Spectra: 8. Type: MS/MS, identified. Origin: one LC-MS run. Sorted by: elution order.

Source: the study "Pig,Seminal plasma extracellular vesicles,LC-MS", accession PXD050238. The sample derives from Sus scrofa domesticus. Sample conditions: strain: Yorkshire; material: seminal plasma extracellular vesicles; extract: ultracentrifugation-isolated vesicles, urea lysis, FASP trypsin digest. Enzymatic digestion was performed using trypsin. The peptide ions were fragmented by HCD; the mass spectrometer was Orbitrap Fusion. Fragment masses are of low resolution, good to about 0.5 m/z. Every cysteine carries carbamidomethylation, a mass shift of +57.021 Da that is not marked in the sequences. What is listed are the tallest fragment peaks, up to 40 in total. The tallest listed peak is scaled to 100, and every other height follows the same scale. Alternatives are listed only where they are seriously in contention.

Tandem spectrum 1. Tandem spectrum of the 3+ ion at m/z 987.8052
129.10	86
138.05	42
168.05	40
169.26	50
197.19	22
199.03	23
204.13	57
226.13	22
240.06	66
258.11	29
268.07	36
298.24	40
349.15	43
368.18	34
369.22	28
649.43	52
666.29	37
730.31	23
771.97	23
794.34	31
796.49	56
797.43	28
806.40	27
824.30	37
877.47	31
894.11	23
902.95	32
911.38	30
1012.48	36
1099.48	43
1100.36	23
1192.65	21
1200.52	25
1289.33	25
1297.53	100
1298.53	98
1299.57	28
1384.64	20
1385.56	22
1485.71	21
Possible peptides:
1. QEKPAEKPAETPVATSPTSTDSTSGDSSR: fairly high
Matched intensity: 49% | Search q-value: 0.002 | Neutral mass: 2960.394 Da | Order taken from the database: Q1-E2, K3-A14, S22-D26, S27-R29
Matched peaks: 1297.53 is y13, 1298.53 is y13 M+1, 796.49 is y8, 649.43 is y13++, 1099.48 is y11, 349.15 is y3, 666.29 is b6-NH3, 1012.48 is y10, 368.18 is b3-H2O, 911.38 is y9, 258.11 is b2, 797.43 is y8 M+1, 1200.52 is y12, 1100.36 is y11 M+1, 730.31 is b14-H2O++ or b14-NH3++, 1385.56 is b28-H2O++ or b28-NH3++, 1192.65 is b11-NH3, 1485.71 is y15, 1384.64 is y14

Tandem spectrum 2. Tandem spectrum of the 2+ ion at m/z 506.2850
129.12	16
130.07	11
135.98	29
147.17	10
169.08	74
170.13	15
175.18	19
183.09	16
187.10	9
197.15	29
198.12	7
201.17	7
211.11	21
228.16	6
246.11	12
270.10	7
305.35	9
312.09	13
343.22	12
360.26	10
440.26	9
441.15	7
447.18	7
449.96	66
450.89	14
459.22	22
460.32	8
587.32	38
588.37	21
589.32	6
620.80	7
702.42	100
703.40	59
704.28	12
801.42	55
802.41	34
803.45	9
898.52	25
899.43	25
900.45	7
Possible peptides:
1. IPVDQVNAR: high
Matched intensity: 57% | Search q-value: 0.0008 | Neutral mass: 1010.555 Da | Order taken from the database: none
Matched peaks: 702.42 is y6, 449.96 is y8++, 703.40 is y6 M+1, 801.42 is y7, 587.32 is y5, 802.41 is y7 M+1, 898.52 is y8, 459.22 is y4, 211.11 is b2, 175.18 is y1, 183.09 is a2, 246.11 is y2, 360.26 is y3, 460.32 is y4 M+1, 228.16 is y2-H2O

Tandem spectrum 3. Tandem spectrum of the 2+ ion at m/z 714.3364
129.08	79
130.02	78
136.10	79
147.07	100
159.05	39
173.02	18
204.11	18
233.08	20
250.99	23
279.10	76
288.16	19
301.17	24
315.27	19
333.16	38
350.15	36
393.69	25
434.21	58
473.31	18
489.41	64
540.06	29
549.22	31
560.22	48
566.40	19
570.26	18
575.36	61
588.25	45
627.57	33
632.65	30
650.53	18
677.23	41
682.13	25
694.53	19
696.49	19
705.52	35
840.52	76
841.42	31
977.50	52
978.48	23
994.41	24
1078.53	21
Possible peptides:
1. YDATHYKDTWK: high
Matched intensity: 67% | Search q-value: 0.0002 | Neutral mass: 1426.658 Da | Order taken from the database: Y1-D2
Matched peaks: 147.07 is y1, 129.08 is y1-H2O, 840.52 is y6, 279.10 is b2, 489.41 is y7++, 575.36 is y9++, 434.21 is y3, 977.50 is y7, 588.25 is b5, 677.23 is y5, 159.05 is imm. W, 333.16 is y2, 350.15 is b3, 705.52 is p-H2O++, 549.22 is y4, 841.42 is y6 M+1, 540.06 is y8++, 994.41 is b8, 250.99 is a2, 978.48 is y7 M+1, 1078.53 is y8, 566.40 is y9-H2O++, 570.26 is b5-H2O

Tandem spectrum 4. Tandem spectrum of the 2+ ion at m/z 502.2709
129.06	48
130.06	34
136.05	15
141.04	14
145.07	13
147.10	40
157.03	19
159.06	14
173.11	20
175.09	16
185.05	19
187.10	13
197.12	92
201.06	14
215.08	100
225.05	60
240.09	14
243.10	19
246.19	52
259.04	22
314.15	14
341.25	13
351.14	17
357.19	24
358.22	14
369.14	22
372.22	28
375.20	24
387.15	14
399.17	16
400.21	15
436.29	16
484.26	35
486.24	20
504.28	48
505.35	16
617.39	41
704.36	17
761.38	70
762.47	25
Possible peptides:
1. ELGSIEEVK: high
Matched intensity: 57% | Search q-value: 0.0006 | Neutral mass: 1002.527 Da | Order taken from the database: E1-L2
Matched peaks: 215.08 is a2, 761.38 is y7, 225.05 is b2-H2O, 246.19 is y2, 504.28 is y4, 129.06 is y1-H2O, 617.39 is y5, 147.10 is y1, 762.47 is y7 M+1, 375.20 is y3, 357.19 is y3-H2O, 369.14 is b4-H2O, 486.24 is y4-H2O, 243.10 is b2, 704.36 is y6, 505.35 is y4 M+1, 387.15 is b4

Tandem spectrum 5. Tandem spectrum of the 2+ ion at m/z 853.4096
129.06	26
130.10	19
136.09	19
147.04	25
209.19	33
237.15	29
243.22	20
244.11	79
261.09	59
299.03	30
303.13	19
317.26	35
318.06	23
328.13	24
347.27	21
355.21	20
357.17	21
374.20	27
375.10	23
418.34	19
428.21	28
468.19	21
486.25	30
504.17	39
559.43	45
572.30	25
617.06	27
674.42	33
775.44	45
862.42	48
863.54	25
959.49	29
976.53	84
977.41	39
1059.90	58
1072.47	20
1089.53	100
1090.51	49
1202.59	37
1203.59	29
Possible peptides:
1. GGEMEILNSTDNQGIK: high
Matched intensity: 66% | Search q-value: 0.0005 | Neutral mass: 1704.805 Da | Order taken from the database: G1-E3, M4-E5, N12-Q13, G14-I15
Matched peaks: 1089.53 is y10, 976.53 is y9, 244.11 is b3, 1090.51 is y10 M+1, 862.42 is y8, 775.44 is y7, 559.43 is y5, 504.17 is b5, 977.41 is y9 M+1, 1202.59 is y11, 317.26 is y3, 674.42 is y6, 486.25 is b5-H2O, 1203.59 is y11 M+1, 959.49 is y9-NH3, 428.21 is y4-NH3, 129.06 is y1-H2O, 863.54 is y8 M+1, 147.04 is y1, 347.27 is a4, 357.17 is b4-H2O, 1072.47 is y10-NH3, 243.22 is y2-NH3

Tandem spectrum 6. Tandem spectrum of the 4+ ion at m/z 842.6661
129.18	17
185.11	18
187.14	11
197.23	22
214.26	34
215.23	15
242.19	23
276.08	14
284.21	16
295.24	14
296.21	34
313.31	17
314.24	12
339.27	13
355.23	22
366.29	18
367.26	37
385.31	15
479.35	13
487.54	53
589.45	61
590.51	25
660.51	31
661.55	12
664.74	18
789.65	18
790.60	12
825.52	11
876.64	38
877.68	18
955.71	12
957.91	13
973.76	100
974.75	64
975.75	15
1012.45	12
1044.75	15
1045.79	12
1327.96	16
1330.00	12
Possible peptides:
1. QLAALTLEDEEEVKKEVDPGEAPSEAPSETR: fairly high
Matched intensity: 67% | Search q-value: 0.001 | Neutral mass: 3366.635 Da | Order taken from the database: Q1-L2, A4-D18, P19-E21, P27-R31
Matched peaks: 973.76 is y9, 974.75 is y9 M+1, 589.45 is y5, 487.54 is y9++, 876.64 is y8, 214.26 is a2, 660.51 is y6, 590.51 is y5 M+1, 242.19 is b2, 789.65 is y7, 664.74 is y13++, 877.68 is y8 M+1, 366.29 is b4-H2O, 313.31 is b3, 1327.96 is y13, 1044.75 is y10, 295.24 is b3-H2O or y5++, 661.55 is y6 M+1, 955.71 is b9 or y9-H2O, 1045.79 is y10 M+1, 790.60 is y7 M+1, 1012.45 is b18-H2O++

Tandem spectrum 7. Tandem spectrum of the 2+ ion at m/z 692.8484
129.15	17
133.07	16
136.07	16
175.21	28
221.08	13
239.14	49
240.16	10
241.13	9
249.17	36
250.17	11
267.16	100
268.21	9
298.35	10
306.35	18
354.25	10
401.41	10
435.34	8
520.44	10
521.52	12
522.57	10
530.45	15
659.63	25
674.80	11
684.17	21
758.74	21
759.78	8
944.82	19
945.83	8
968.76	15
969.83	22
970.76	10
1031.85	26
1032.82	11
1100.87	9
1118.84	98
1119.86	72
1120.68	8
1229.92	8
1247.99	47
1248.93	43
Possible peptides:
1. HESSWVEELLR: high
Matched intensity: 74% | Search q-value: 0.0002 | Neutral mass: 1383.682 Da | Order taken from the database: none
Matched peaks: 267.16 is b2, 1118.84 is y9, 1119.86 is y9 M+1, 239.14 is a2, 1247.99 is y10, 1248.93 is y10 M+1, 249.17 is b2-H2O, 175.21 is y1, 1031.85 is y8, 659.63 is y5, 758.74 is y6, 684.17 is p-H2O++, 944.82 is y7, 530.45 is y4, 1032.82 is y8 M+1, 401.41 is y3, 354.25 is b3, 1100.87 is y9-H2O, 759.78 is y6 M+1, 1229.92 is y10-H2O, 945.83 is y7 M+1

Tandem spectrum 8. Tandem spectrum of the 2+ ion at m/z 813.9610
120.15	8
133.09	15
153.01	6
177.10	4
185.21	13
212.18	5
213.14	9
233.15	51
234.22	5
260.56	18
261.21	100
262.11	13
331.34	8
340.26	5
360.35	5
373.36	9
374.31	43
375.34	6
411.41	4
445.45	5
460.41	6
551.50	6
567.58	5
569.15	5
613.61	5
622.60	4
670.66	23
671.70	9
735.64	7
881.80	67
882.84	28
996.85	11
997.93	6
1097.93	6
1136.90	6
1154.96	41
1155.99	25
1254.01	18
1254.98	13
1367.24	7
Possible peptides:
1. LFLVGTDPNPLEALK: high
Matched intensity: 82% | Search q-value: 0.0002 | Neutral mass: 1625.907 Da | Order taken from the database: L1-F2, P8-N9, P10-L11, L14-K15
Matched peaks: 261.21 is b2, 881.80 is y8, 233.15 is a2, 374.31 is b3, 1154.96 is y11, 882.84 is y8 M+1, 1155.99 is y11 M+1, 670.66 is y6, 260.56 is y2, 1254.01 is y12, 1254.98 is y12 M+1, 996.85 is y9, 671.70 is y6 M+1, 120.15 is imm. F, 331.34 is y3, 1367.24 is y13, 460.41 is y4, 1136.90 is y11-H2O, 1097.93 is y10, 375.34 is b3 M+1, 997.93 is y9 M+1, 445.45 is a4, 613.61 is b6-H2O, 569.15 is y11-H2O++